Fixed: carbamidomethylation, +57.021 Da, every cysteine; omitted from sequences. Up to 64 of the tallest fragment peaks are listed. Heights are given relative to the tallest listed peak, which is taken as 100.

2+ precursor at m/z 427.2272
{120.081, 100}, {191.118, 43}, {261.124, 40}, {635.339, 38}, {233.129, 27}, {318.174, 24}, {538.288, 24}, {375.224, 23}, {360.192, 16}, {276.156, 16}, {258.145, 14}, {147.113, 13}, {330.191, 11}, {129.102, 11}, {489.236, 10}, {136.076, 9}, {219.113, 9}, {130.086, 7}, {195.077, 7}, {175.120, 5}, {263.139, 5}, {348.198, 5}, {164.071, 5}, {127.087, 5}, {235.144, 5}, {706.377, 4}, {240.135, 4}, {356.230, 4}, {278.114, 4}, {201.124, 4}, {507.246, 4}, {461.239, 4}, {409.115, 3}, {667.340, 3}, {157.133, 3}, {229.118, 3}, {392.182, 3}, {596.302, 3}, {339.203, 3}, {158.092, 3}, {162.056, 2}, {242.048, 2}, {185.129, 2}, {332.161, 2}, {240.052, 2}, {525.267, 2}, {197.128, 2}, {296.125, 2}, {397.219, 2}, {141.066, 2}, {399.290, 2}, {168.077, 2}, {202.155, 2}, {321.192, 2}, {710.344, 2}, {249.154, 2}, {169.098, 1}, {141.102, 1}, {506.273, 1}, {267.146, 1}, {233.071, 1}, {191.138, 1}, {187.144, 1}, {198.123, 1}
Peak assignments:
mz,ion
120.081,immonium F
191.118,a2
261.124,internal PY
635.339,y5
233.129,internal PY-CO
318.174,y5^2
538.288,y4
375.224,y3
360.192,internal PYV
276.156,y2
258.145,y2-H2O
147.113,y1
129.102,y1-H2O
489.236,internal PYVE
136.076,immonium Y
219.113,b2
130.086,y1-NH3
263.139,internal YV
235.144,internal YV-CO
706.377,y6
201.124,internal VE-CO
229.118,internal VE
392.182,internal YVE
332.161,internal APY
169.098,internal AP
141.102,internal AP-CO
Rank 1: FAPYVEK
Assignment confidence: confident, 99%
Chemical formula: C42H60N8O11; Precursor error: +2.0 ppm; Matched intensity: 80%; Protein match: Possible segregation and condensation protein ScpB (scpB, I6XCB2); Position in protein: 94-100; Observed mass: 852.440 Da; Residues whose order the peaks leave open: none

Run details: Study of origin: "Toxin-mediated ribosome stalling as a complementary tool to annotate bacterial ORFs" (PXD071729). The sample was prepared from Mycobacterium tuberculosis H37Rv. Protease: trypsin. The instrument in this experiment was Orbitrap Eclipse.